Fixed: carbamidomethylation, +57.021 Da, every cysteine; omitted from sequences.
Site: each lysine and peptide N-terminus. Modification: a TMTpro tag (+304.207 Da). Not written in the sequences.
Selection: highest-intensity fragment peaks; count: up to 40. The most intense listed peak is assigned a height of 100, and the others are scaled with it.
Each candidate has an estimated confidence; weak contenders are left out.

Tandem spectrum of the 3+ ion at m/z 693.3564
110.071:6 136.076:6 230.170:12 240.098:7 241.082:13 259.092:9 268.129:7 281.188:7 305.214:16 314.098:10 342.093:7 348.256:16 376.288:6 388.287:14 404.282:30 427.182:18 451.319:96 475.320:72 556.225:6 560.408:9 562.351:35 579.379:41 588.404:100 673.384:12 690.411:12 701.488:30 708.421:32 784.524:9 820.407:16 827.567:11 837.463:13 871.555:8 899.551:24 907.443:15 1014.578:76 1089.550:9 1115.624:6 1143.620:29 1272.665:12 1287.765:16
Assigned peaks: 588.404 is b3, 451.319 is y1, 1014.578 is b7-H3PO4, 475.320 is b2, 579.379 is y2, 562.351 is y2-NH3, 708.421 is y3, 404.282 is b1, 701.488 is b4, 1143.620 is b8-H3PO4, 899.551 is b6-H3PO4, 305.214 is intact tag, 837.463 is y4, 241.082 is internal EE-H2O, 1272.665 is b9-H3PO4, 690.411 is y3-H2O, 560.408 is a3, 784.524 is b5-H3PO4, 259.092 is internal EE, 376.288 is a1
Leading candidate: VAILT(ph)DDEEEQK 99%
Molecular formula: C74[13C]14H147N16[15N]4O34P
Precursor mass error: -0.2 ppm
Intensity explained: 76%
Cleavages seen: 8 of 11
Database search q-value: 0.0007
Taxon: Rattus norvegicus
Stretches of unproven order: T5-E8

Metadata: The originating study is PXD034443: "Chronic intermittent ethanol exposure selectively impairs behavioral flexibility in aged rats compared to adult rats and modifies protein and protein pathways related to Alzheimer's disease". Species of origin: Rattus norvegicus. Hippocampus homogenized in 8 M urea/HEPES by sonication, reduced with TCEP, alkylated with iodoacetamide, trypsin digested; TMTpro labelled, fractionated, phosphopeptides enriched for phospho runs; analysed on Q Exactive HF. Experimental condition: material: hippocampus; time: aged (70 weeks old at start); extract: phosphopeptide enrichment; tmt mix: ethanol gavage and water gavage rats; fraction: 5. Digestion protease: trypsin. Mass spectrometer: Q Exactive HF.